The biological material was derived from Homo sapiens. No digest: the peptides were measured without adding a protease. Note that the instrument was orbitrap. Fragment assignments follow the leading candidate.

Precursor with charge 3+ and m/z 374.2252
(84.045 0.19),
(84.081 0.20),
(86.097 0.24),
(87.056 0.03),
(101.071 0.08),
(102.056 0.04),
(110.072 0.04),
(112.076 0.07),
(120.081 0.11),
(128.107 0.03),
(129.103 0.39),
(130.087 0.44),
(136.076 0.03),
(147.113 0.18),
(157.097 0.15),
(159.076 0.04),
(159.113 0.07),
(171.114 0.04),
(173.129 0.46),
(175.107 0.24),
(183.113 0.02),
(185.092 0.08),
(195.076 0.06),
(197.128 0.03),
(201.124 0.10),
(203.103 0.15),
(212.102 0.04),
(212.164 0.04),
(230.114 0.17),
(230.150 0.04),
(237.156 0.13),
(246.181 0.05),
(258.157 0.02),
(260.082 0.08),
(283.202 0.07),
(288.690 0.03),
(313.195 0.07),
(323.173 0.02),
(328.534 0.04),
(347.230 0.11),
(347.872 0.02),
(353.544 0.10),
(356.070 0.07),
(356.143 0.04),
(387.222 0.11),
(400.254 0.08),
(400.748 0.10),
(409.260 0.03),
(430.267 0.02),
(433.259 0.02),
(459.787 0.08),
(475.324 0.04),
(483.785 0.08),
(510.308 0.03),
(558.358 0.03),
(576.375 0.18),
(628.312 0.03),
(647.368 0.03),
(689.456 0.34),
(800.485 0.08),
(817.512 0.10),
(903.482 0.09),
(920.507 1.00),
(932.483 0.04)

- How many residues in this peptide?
  10 residues long.

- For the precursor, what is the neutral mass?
  1119.654 Da, obtained as 3 × (m/z − 1.00728).

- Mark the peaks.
  - y1 +K, 147.113
- y2 +V, 246.181
- y3 +T, 347.230
- y4 +K, 475.324
- y5 +T, 576.375
- y5^2, 288.690
- y6 +I, 689.456
- y7 +Q, 817.512
- y7^2, 409.260
- y8^2 +T, 459.787
- y9^2 +T, 510.308
- b2 +TT, 203.103
- y1-H2O, 129.103
- y1-NH3, 130.087
- y5-H2O, 558.358
- y7-NH3, 800.485
- y7-H2O^2, 400.254
- y7-NH3^2, 400.748
- b2-H2O, 185.092
- a2, 175.107
- int(TKTV), 430.267
- imm Q-NH3, 84.045
- imm K-NH3, 84.081
- imm L/I, 86.097
- imm Q, 101.071

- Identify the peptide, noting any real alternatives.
  TTTQITKTVK, near certain